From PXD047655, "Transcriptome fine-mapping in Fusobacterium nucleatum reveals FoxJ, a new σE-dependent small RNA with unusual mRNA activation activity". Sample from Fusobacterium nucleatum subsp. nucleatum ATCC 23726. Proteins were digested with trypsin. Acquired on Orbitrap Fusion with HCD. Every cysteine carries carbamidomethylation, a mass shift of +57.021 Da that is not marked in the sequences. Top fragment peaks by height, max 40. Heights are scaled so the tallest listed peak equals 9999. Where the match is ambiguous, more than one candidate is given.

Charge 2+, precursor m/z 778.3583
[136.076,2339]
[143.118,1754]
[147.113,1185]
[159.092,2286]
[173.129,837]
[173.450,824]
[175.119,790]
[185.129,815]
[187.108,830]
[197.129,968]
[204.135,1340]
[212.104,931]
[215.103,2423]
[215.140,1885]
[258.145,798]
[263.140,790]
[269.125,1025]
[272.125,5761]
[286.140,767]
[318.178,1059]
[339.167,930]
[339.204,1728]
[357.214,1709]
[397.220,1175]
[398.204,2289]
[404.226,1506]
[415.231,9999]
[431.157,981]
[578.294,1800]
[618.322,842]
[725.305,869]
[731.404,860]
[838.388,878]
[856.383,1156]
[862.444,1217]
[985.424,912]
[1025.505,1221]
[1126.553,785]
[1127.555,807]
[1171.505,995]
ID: VDGIWEDYYPNGK (99%)
PTMs: none
Monoisotopic mass: 1554.6991 Da
Precursor mass error: +1.9 ppm
Explained intensity: 63%
Bonds covered: 10 of 12
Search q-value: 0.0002
From protein: MORN repeat protein (HMPREF0397_0885, D5RCF0)
Protein positions: 99-111
Organism: Fusobacterium nucleatum
Annotation: 147.113 (y1) | 204.135 (y2) | 318.178 (y3) | 415.231 (y4) | 578.294 (y5) | 856.383 (y7) | 985.424 (y8) | 1171.505 (y9) | 215.103 (b2) | 272.125 (b3) | 397.220 (y4-H2O) | 398.204 (y4-NH3) | 187.108 (a2) | 212.104 (PN internal) | 269.125 (PNG internal) | 286.140 (DGI internal) | 431.157 (WED internal) | 136.076 (imm(Y)) | 159.092 (imm(W))